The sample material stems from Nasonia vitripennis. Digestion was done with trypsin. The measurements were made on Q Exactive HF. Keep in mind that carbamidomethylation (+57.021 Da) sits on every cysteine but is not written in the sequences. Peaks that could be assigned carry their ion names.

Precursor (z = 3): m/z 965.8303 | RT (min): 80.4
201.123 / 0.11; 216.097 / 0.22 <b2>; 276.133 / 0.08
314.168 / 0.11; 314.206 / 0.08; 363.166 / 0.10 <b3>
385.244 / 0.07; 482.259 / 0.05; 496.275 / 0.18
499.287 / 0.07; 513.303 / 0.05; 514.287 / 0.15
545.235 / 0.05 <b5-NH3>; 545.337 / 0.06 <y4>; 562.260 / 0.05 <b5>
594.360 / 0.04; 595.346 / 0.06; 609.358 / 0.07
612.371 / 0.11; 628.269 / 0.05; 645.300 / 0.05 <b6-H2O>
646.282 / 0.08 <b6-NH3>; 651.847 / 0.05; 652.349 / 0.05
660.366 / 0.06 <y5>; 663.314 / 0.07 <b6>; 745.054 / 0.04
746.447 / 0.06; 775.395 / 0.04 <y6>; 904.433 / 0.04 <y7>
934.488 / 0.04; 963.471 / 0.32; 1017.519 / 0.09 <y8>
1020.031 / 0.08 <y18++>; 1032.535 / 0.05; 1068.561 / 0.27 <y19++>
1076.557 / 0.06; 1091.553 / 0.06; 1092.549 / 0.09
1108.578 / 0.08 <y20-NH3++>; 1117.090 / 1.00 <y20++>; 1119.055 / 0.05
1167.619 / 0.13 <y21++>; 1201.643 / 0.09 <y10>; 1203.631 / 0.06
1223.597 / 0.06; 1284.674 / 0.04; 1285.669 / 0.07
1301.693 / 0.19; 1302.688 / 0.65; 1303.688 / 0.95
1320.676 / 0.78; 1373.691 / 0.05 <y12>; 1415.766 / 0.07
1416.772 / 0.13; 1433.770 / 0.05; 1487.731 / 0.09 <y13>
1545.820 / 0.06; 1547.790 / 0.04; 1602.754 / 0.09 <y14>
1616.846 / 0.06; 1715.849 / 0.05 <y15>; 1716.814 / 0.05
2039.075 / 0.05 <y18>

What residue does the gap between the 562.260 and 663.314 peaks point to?
The gap is 101.054, which matches threonine (T), residue mass 101.048.

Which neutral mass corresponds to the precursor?
2894.469 Da, which is the difference m/z − 1.00728 multiplied by 3.

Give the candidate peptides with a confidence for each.
TNFQATPPPILIDNGDAILEDDKIER [99%]

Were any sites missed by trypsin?
1, on the C-terminal side of K23.